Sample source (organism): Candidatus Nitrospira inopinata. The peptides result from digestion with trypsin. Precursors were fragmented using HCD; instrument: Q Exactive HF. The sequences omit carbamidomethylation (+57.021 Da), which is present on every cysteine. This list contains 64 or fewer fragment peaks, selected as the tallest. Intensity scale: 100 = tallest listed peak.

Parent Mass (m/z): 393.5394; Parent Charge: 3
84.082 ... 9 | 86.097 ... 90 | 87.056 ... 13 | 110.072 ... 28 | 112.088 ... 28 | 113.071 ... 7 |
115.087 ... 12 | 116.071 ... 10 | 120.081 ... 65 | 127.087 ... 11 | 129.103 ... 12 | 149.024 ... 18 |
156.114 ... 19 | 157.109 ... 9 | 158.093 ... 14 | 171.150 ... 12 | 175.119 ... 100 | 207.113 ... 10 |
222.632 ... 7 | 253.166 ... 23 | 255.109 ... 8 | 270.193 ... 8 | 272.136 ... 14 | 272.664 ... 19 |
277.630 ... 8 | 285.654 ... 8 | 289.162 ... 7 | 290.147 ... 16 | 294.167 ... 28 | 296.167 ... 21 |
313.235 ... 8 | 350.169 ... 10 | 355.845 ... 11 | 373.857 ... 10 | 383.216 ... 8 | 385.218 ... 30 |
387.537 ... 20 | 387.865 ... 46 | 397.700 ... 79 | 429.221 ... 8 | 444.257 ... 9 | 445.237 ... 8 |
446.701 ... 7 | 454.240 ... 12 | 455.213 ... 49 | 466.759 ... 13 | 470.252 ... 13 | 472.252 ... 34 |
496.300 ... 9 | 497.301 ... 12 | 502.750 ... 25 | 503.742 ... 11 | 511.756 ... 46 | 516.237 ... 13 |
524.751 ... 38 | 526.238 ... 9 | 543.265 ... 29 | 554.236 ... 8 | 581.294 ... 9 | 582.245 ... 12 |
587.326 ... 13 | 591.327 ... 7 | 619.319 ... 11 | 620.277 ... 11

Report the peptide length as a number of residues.
9 amino acid residues.

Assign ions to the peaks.
Imm-L/I 86.097; Imm-N 87.056; Imm-R-NH3 112.088; Imm-F 120.081; b2-NH3²⁺ 127.087; y1-H2O 157.109; y1-NH3 158.093; y1 175.119; b2-NH3 253.166; b2 270.193; y2-H2O 272.136; y2 290.147; y8³⁺ 355.845; b3 385.218; parent-H2O³⁺ 387.537; parent-NH3³⁺ 387.865; y6²⁺ 397.700; y3-NH3 429.221; a4 444.257; b7²⁺ 445.237; y7-NH3²⁺ 446.701; b4-H2O 454.240; y7²⁺ 455.213; b4 472.252; b8²⁺ 502.750; y8-NH3²⁺ 524.751; y4-NH3 543.265; a5 591.327; b5 619.319

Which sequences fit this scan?
IRDSFNRDR [0.99]